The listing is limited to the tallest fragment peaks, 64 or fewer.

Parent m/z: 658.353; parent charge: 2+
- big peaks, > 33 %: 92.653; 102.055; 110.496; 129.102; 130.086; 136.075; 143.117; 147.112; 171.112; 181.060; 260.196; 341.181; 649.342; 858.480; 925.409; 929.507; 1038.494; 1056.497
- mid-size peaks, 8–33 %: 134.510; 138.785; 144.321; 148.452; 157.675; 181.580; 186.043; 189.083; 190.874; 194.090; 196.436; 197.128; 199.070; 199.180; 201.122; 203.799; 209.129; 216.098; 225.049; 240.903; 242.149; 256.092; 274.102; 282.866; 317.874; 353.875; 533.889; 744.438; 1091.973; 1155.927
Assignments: 147.11: y1 +K; 260.20: y2 +L; 744.44: y6; 858.48: y7 +N; 274.10: b3 +ESG; 1056.50: b10; 129.10: y1-H2O; 130.09: y1-NH3; 199.07: b2-H2O; 256.09: b3-H2O; 925.41: b9-H2O; 1038.49: b10-H2O; 102.06: a1; 189.08: a2; 649.34: precursor-H2O++; 242.15: int GLA
ID: ESGLANHFSLLK, very strong
Modified residues: none
Molecular formula: C59H94N16O18
Bond coverage: 5 of 11
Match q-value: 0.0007
Protein: Fetuin B (LOC115591718, A0A671VS13)
Taxon: Sparus aurata
Observed mass: 1314.691 Da

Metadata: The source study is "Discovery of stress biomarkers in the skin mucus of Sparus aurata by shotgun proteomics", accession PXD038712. Sample species: Sparus aurata. Sample conditions: material: skin mucus; treatment: hypoxia. The peptides come from proteins digested with trypsin. Instrument of acquisition: Q Exactive.